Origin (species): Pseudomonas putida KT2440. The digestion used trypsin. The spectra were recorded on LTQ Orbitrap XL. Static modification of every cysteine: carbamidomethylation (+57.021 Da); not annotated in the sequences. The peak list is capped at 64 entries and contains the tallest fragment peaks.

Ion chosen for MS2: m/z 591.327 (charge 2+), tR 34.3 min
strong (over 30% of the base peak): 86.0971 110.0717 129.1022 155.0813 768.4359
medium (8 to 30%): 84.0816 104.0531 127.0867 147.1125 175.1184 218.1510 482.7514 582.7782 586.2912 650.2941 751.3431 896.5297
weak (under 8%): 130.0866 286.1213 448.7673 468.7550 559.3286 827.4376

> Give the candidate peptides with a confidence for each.
  GPMKGATIAHAK	0.99

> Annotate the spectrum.
84.0816	K-NH3 immonium
86.0971	L/I immonium
104.0531	M immonium
110.0717	H immonium
127.0867	a2
129.1022	y1-H2O
130.0866	y1-NH3
147.1125	y1
155.0813	b2
218.1510	y2
286.1213	b3
448.7673	y9 2+
482.7514	b10 2+
768.4359	y8
827.4376	b9
896.5297	y9

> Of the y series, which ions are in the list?
y1, y2, y8 and y9.

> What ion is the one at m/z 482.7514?
The ion observed at m/z 482.7514 is b10 2+. It represents the first 10 residues (GPMKGATIAH), charge 2+.

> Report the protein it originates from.
AMP nucleosidase (PP_3662, Q88GQ6), residues 194 to 205.

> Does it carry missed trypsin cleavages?
The enzyme failed to cut after K4, giving a count of 1.